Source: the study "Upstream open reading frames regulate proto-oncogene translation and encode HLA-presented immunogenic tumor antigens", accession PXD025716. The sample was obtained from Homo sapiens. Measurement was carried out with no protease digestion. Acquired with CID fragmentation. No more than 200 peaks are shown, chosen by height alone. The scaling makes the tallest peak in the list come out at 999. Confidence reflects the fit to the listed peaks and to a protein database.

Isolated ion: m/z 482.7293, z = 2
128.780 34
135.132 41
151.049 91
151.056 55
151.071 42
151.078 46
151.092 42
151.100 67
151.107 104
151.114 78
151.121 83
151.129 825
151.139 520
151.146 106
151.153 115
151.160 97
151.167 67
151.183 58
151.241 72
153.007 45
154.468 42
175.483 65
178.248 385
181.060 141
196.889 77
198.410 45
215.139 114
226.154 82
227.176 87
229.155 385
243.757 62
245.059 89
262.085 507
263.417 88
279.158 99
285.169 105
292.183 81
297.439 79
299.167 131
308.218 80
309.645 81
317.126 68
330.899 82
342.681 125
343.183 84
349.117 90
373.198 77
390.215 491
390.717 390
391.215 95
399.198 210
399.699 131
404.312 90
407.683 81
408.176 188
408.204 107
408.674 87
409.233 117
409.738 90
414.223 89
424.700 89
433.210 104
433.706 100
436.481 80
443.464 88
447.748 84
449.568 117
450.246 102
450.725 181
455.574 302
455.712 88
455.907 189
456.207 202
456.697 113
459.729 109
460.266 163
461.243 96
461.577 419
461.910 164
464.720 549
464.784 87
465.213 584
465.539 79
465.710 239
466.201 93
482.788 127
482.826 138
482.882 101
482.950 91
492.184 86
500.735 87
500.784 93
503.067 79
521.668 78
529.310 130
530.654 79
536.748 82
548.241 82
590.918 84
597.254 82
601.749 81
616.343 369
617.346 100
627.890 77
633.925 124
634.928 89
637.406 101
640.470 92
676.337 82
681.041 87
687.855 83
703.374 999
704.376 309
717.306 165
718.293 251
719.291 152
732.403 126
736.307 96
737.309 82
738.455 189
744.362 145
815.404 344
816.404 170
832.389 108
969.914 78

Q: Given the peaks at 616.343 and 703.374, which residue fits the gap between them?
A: The gap amounts to 87.031; the matching residue is serine (S) at residue mass 87.032.

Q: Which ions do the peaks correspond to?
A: 229.155 -> y2; 529.310 -> y5; 616.343 -> y6; 703.374 -> y7; 262.085 -> b2; 349.117 -> b3; 736.307 -> b7; 245.059 -> b2-NH3; 718.293 -> b7-H2O; 408.176 -> b8-H2O²⁺; 408.674 -> b8-H2O²⁺+i; 617.346 -> y6+i; 704.376 -> y7+i; 719.291 -> b7-H2O+i; 737.309 -> b7+i

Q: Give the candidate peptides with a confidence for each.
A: {"NM(ox)SSSRGPL": 0.98}